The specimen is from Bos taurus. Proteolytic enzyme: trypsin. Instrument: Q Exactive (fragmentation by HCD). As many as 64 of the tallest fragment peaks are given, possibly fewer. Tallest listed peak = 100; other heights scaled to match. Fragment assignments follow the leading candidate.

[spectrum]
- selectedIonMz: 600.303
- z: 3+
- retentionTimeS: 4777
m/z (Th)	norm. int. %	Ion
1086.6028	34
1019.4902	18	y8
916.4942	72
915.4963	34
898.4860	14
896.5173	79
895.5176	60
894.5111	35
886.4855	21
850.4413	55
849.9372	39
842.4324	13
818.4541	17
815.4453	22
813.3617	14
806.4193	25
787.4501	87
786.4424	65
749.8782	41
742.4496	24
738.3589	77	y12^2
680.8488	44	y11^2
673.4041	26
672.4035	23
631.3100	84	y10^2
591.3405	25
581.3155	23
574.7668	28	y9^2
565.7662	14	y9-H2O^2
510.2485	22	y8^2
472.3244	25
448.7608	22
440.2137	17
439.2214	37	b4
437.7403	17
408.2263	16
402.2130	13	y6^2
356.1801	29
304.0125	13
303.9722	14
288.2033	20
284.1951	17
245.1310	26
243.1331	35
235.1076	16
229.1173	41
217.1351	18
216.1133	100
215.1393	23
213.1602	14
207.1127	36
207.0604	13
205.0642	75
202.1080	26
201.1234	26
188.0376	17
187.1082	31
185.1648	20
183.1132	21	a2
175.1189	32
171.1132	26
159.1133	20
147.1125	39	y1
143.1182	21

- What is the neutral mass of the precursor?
  (m/z − 1.00728) × 3 = 1797.887 Da.

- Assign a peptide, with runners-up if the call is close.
  [Gln->pyro-Glu]-QVIDVLETDSHFREK
Probability correct: 0.99

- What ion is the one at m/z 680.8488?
  The peak at m/z 680.8488 is assigned to y11^2, which represents the last 11 residues (VLETDSHFREK), charge 2+.

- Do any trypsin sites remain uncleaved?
  1; cleavage was missed after R13.

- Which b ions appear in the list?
  b4.

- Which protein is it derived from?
  Nucleobindin 2 (NUCB2, F6Q8A8), residues 74 to 88.